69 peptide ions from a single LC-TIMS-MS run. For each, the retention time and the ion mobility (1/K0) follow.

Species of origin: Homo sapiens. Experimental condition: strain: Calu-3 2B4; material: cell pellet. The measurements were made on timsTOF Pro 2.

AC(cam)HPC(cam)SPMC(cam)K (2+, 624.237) RT 9.3 min; 1/K0 = 0.900
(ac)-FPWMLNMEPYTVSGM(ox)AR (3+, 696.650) RT 37.6 min; 1/K0 = 0.934
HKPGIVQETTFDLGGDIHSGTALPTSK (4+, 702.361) RT 35.5 min; 1/K0 = 0.987
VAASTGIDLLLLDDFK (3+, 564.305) RT 53.0 min; 1/K0 = 0.855
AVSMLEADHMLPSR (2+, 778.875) RT 35.1 min; 1/K0 = 1.064
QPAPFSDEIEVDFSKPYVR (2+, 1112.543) RT 43.1 min; 1/K0 = 1.361
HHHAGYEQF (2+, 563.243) RT 9.6 min; 1/K0 = 0.857
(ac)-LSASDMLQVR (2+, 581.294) RT 42.7 min; 1/K0 = 0.886
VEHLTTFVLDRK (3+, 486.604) RT 26.7 min; 1/K0 = 0.798
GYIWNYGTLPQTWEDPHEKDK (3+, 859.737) RT 41.0 min; 1/K0 = 0.997
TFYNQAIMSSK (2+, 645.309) RT 28.8 min; 1/K0 = 0.962
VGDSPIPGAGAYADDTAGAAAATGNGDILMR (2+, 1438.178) RT 43.6 min; 1/K0 = 1.440
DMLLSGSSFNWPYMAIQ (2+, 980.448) RT 57.4 min; 1/K0 = 1.149
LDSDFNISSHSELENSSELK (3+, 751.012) RT 35.1 min; 1/K0 = 0.944
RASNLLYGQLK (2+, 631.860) RT 23.8 min; 1/K0 = 0.941
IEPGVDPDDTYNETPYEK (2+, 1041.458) RT 32.0 min; 1/K0 = 1.149
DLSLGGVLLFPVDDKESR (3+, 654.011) RT 50.8 min; 1/K0 = 0.917
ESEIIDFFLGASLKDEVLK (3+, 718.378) RT 54.1 min; 1/K0 = 0.988
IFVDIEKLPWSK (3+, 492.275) RT 44.9 min; 1/K0 = 0.818
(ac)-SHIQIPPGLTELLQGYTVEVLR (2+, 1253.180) RT 57.7 min; 1/K0 = 1.307
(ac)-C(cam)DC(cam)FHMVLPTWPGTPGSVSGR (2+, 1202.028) RT 50.4 min; 1/K0 = 1.271
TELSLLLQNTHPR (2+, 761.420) RT 36.3 min; 1/K0 = 1.096
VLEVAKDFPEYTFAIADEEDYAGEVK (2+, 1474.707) RT 49.0 min; 1/K0 = 1.458
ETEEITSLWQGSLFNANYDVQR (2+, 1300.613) RT 50.7 min; 1/K0 = 1.307
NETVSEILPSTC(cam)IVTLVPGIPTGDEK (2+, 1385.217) RT 52.2 min; 1/K0 = 1.408
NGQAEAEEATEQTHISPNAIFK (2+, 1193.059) RT 34.7 min; 1/K0 = 1.332
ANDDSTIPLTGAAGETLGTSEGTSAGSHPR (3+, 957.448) RT 34.1 min; 1/K0 = 1.103
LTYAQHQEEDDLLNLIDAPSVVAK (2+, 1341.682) RT 48.1 min; 1/K0 = 1.370
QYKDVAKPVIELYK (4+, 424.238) RT 29.4 min; 1/K0 = 0.795
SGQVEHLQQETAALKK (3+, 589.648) RT 19.0 min; 1/K0 = 0.840
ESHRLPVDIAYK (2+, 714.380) RT 24.9 min; 1/K0 = 0.983
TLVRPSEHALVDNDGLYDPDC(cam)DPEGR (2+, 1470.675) RT 34.3 min; 1/K0 = 1.400
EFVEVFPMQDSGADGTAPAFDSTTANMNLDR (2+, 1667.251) RT 49.5 min; 1/K0 = 1.489
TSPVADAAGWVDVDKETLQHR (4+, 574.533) RT 37.6 min; 1/K0 = 0.856
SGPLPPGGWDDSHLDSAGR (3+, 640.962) RT 33.3 min; 1/K0 = 0.912
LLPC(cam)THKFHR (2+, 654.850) RT 17.3 min; 1/K0 = 1.010
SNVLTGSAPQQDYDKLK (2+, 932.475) RT 27.1 min; 1/K0 = 1.175
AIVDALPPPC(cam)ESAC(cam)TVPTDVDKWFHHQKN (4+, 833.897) RT 42.3 min; 1/K0 = 1.003
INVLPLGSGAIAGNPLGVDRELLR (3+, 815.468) RT 49.2 min; 1/K0 = 1.000
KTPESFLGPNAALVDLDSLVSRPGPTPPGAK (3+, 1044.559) RT 48.0 min; 1/K0 = 1.224
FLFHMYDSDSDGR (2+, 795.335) RT 36.4 min; 1/K0 = 1.056
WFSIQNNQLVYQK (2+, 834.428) RT 42.1 min; 1/K0 = 1.078
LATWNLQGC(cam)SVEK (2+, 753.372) RT 33.2 min; 1/K0 = 1.017
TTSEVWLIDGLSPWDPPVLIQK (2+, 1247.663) RT 55.5 min; 1/K0 = 1.322
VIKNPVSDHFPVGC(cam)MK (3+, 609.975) RT 30.5 min; 1/K0 = 0.839
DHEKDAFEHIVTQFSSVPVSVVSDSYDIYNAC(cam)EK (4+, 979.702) RT 51.6 min; 1/K0 = 1.001
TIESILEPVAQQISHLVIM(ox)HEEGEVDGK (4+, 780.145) RT 53.6 min; 1/K0 = 0.995
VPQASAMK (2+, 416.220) RT 53.2 min; 1/K0 = 0.759
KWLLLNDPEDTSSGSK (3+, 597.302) RT 36.1 min; 1/K0 = 0.821
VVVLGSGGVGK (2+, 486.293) RT 23.3 min; 1/K0 = 0.825
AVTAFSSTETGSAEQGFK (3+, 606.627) RT 45.1 min; 1/K0 = 0.812
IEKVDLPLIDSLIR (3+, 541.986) RT 50.2 min; 1/K0 = 0.795
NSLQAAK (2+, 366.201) RT 14.3 min; 1/K0 = 0.722
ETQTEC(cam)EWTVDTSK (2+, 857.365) RT 25.4 min; 1/K0 = 1.047
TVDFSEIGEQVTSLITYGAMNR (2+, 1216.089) RT 56.4 min; 1/K0 = 1.283
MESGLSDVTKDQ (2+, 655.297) RT 22.5 min; 1/K0 = 0.919
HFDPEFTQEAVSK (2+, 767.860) RT 26.7 min; 1/K0 = 1.019
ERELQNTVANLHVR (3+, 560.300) RT 23.9 min; 1/K0 = 0.858
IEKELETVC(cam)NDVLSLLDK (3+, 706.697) RT 51.6 min; 1/K0 = 0.881
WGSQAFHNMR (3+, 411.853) RT 20.1 min; 1/K0 = 0.751
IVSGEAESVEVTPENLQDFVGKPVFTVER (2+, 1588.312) RT 47.9 min; 1/K0 = 1.541
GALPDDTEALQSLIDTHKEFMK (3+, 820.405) RT 44.9 min; 1/K0 = 1.069
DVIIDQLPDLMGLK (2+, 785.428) RT 53.6 min; 1/K0 = 1.041
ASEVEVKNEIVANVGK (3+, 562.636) RT 28.2 min; 1/K0 = 0.845
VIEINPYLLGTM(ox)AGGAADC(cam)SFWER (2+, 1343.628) RT 51.0 min; 1/K0 = 1.367
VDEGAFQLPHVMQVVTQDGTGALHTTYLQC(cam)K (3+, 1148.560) RT 48.2 min; 1/K0 = 1.322
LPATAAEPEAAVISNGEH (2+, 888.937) RT 33.3 min; 1/K0 = 1.151
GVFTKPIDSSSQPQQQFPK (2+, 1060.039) RT 29.5 min; 1/K0 = 1.227
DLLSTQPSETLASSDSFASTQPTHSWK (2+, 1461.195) RT 41.2 min; 1/K0 = 1.409